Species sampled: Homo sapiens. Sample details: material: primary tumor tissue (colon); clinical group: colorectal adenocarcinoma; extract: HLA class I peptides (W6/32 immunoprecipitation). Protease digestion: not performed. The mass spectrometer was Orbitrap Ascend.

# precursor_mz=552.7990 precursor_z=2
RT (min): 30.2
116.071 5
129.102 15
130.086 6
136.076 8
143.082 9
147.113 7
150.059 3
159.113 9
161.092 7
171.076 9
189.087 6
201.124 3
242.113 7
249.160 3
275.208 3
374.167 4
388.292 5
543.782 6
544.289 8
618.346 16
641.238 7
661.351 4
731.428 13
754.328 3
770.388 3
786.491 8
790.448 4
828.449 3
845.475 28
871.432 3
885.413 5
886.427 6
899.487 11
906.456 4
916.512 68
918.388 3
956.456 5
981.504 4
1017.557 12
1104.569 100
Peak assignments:
m/z 147.113: y1+ +K
m/z 275.208: y2+ +K
m/z 388.292: y3+ +L
m/z 618.346: y5+ +DD
m/z 731.428: y6+ +I
m/z 845.475: y7+ +N
m/z 916.512: y8+ +A
m/z 1017.557: y9+ +T
m/z 189.087: b2+ +ST
m/z 374.167: b4+ +AN
m/z 129.102: y1-H2O+
m/z 130.086: y1-NH3+
m/z 828.449: y7-NH3+
m/z 899.487: y8-NH3+
m/z 171.076: b2-H2O+
m/z 242.113: b3-H2O+
m/z 161.092: a2+
m/z 544.289: parent-NH3++
ID: STANIDDLKK
Chance of being right: 0.99
Modified residues: none
Formula: C46H81N13O18
Calculated mass: 1103.5823 Da
Error: +1.1 ppm
Share of listed intensity explained: 53%
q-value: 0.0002
Protein: Cytoskeleton-associated protein 5 (CKAP5, Q14008)
Position in protein: 2013-2022
Precursor neutral mass: 1103.583 Da
Order not fixed by the main ion series: none